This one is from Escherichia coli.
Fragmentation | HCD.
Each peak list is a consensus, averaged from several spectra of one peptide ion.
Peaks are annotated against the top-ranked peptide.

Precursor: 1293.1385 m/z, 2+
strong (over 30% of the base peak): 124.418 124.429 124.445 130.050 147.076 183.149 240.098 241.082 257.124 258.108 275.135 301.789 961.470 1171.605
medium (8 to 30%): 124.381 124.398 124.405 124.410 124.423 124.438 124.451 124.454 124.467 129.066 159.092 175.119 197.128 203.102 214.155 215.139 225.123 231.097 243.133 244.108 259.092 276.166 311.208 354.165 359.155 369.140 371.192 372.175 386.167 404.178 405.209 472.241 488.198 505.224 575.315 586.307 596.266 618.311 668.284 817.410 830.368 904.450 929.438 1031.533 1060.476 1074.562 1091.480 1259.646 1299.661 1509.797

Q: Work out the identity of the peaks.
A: 175.119 = y1, 276.166 = y2, 405.209 = y3, 575.315 = y5, 817.410 = y7, 904.450 = y8, 961.470 = y9, 1074.562 = y10, 1171.605 = y11, 1299.661 = y13, 1509.797 = y15, 243.133 = b2, 372.175 = b3, 830.368 = b8, 929.438 = b9, 225.123 = b2-H2O, 354.165 = b3-H2O, 215.139 = a2

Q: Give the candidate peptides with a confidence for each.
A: LEEVGC[Carbamidomethyl]AAVM[Oxidation]PLGAPIGSNQGLETR
How sure: 99%